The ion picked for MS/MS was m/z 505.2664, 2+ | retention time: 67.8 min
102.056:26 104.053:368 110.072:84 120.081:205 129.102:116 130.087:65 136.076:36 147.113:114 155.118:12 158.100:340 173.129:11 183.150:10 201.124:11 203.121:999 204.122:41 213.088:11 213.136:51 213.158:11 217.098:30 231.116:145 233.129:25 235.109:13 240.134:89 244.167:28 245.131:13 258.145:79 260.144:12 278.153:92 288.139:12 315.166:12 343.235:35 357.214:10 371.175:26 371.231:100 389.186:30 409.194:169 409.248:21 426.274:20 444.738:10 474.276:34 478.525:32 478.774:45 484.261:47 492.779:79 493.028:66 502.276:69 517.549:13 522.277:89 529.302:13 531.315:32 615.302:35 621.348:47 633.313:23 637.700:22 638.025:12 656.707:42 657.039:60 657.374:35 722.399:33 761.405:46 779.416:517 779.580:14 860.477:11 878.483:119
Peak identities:
y(1) +K 147.113
y(2) +M 278.153
y(3) +M 409.194
y(4) +I 522.277
y(5) +V 621.348
y(6) +T 722.399
y(7) +G 779.416
y(8) +V 878.483
b(2) +MV 231.116
b(3) +G 288.139
b(4) +T 389.186
y(1)-H2O 129.102
y(1)-NH3 130.087
y(7)-H2O 761.405
y(8)-H2O 860.477
b(4)-H2O 371.175
a(2) 203.121
a(3) 260.144
internal TV-CO 173.129
internal TV 201.124
internal VI 213.158
internal VGT-H2O 240.134
internal IM 245.131
internal VGT 258.145
internal VGTV 357.214
internal GTVI 371.231
M immonium 104.053
Candidate peptides: {"MVGTVIMMK": "99%"}
Molecular formula: C43H80N10O11S3 | Error: +1.2 ppm | Intensity explained: 66% | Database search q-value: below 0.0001 | Taxon: Mus musculus | Observed mass: 1008.518 Da | Residues whose order the peaks leave open: none

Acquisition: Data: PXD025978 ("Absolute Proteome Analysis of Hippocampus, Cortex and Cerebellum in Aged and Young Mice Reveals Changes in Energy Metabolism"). Species of origin: Mus musculus. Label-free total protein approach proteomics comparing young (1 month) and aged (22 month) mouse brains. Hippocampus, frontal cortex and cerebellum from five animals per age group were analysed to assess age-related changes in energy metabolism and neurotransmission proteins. Conditions of this sample: strain: C57BL/10J; extract: SDS lysate, MED FASP LysC and trypsin digest. The digestion used trypsin. The fragmentation method was HCD, and the measurements were made on Q Exactive HF.